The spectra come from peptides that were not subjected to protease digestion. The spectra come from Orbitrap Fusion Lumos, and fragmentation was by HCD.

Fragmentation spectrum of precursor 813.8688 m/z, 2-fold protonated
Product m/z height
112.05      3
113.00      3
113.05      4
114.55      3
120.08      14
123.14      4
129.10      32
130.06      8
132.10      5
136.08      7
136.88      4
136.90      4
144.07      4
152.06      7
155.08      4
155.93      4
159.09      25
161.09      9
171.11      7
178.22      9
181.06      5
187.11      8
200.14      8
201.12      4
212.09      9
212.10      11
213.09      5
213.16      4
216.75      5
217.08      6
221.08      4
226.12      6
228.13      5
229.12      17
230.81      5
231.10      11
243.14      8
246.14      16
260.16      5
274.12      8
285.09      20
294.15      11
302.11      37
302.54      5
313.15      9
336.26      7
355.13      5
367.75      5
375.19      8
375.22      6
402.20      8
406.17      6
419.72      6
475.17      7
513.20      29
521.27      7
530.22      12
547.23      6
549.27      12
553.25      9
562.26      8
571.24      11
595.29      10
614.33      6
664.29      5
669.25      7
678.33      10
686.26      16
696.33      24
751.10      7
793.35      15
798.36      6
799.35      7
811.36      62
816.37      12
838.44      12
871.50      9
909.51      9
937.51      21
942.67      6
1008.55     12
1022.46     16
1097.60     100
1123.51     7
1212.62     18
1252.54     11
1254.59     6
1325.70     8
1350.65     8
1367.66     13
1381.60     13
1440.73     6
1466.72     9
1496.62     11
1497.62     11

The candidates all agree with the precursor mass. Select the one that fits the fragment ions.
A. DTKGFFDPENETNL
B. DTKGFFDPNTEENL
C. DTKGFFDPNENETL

(B)
Ion types: b and y; matched: 9 for A, 14 for B and 8 for C.

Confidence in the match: 99%
Annotation:
  811.36 b(7)
  696.33 b(6)
  229.12 y(2)-NH3
  1022.46 b(9)
  246.14 y(2)
  793.35 b(7)-H2O
  120.08 imm(F)
  1381.60 b(12)
  816.37 y(7)
  549.27 b(5)
  1252.54 b(11)
  571.24 PNTEE internal
  678.33 b(6)-H2O
  553.25 b(10)-H2O 2+
  313.15 PNT internal
  375.19 y(3)
  562.26 b(10) 2+
  402.20 b(4)
  521.27 a(5)
  799.35 y(7)-NH3
  1123.51 b(10)
  798.36 y(7)-H2O
  217.08 b(2)
  228.13 y(2)-H2O
  132.10 y(1)